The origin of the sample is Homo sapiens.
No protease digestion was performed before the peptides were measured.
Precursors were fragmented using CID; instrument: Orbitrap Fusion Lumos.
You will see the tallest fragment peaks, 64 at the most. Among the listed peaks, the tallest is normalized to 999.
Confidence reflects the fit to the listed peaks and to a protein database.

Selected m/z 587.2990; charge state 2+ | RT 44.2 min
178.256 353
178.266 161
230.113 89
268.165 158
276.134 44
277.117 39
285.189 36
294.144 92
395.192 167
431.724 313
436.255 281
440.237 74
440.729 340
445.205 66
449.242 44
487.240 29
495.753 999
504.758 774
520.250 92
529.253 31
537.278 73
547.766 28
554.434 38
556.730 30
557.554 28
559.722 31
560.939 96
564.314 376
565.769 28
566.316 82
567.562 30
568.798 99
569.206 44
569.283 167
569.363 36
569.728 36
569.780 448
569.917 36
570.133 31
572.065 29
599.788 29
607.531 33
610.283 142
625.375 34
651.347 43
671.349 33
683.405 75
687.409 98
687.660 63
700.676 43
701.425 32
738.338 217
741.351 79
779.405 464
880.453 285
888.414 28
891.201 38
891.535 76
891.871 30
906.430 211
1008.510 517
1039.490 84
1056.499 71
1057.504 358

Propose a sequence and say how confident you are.
VPAPAQSQTQF (prob. 0.99)

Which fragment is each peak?
y2+	294.144
y3+	395.192
y5+	610.283
y6+	738.338
y8+	906.430
b3+	268.165
b5+	436.255
b6+	564.314
b7+	651.347
b8+	779.405
b9+	880.453
b10+	1008.510
y2-H2O+	276.134
y2-NH3+	277.117
y8-H2O+	888.414
y10-NH3+	1057.504
int(QSQT)	445.205